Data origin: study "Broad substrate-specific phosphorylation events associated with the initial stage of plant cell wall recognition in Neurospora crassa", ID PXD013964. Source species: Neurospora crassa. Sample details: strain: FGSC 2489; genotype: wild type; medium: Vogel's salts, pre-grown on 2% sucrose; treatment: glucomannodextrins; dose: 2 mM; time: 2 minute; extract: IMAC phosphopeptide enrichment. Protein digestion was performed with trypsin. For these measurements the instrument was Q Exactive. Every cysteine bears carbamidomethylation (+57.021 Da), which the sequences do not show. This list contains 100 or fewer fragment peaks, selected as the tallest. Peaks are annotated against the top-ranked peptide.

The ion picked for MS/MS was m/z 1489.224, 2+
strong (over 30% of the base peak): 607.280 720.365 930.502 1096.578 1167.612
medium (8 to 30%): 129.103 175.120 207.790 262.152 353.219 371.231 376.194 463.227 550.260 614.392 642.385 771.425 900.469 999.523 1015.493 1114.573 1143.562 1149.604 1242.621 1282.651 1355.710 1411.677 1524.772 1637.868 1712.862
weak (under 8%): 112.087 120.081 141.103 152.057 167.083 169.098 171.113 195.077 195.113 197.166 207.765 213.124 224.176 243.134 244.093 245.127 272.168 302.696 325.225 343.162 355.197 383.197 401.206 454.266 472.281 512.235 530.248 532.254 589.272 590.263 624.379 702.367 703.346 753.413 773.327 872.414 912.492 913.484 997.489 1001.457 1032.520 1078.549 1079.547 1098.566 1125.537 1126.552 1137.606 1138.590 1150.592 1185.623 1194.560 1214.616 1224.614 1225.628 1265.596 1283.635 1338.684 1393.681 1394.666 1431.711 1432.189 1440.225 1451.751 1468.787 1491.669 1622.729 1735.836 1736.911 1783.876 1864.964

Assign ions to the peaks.
- y(1), 175.120
- y(2), 262.152
- y(3), 376.194
- y(4), 463.227
- y(5), 550.260
- y(6), 607.280
- y(7), 720.365
- y(9), 930.502
- y(11), 1194.560
- y(12), 1265.596
- y(15), 1622.729
- y(16), 1735.836
- b(3), 371.231
- b(4), 472.281
- b(6), 642.385
- b(7), 771.425
- b(8), 900.469
- b(9), 1015.493
- b(10), 1143.562
- b(11), 1242.621
- b(12), 1355.710
- b(13), 1468.787
- b(15), 1712.862
- b(16), 1783.876
- b(22) 2+, 1214.616
- y(2)-NH3, 245.127
- y(5)-H2O, 532.254
- y(6)-H2O, 589.272
- y(6)-NH3, 590.263
- y(7)-NH3, 703.346
- y(9)-H2O, 912.492
- y(9)-NH3, 913.484
- y(10)-H3PO4, 999.523
- y(11)-H3PO4, 1096.578
- y(12)-H3PO4, 1167.612
- y(13)-H3PO4, 1282.651
- y(14)-H3PO4, 1411.677
- y(14)-H2O, 1491.669
- y(15)-H3PO4, 1524.772
- y(16)-H3PO4, 1637.868
- y(17)-H3PO4, 1736.911
- y(18)-H3PO4, 1864.964
- b(2)-H2O, 224.176
- b(3)-H2O, 353.219
- b(4)-H2O, 454.266
- b(6)-H2O, 624.379
- b(7)-H2O, 753.413
- b(9)-H2O, 997.489
- b(10)-H2O, 1125.537
- b(11)-H2O, 1224.614
- b(12)-NH3, 1338.684
- b(13)-NH3, 1451.751
- a(6), 614.392
- p-H3PO4 2+, 1440.225
- AP-CO internal, 141.103
- AP internal, 169.098
- GL internal, 171.113
- LE internal, 243.134
- DQ internal, 244.093
- DQV internal, 343.162
- LETG internal, 401.206
- imm(R-NH3), 112.087
- b(11)-H2O iso1, 1225.628

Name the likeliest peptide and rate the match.
1. KLETGLEEDQVIIEDAPS[Phospho]PIIGSSNSR, probability 99%

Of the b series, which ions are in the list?
b3, b4, b6, b7, b8, b9, b10, b11, b12, b13, b15, b16 and b22.

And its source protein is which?
AMP-activated protein kinase glycogen-binding domain-containing protein (NCU06247, Q7SBR0), residues 1027 to 1053.

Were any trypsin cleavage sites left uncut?
missed=1; after K1.

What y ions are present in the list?
y1, y2, y3, y4, y5, y6, y7, y9, y11, y12, y15 and y16.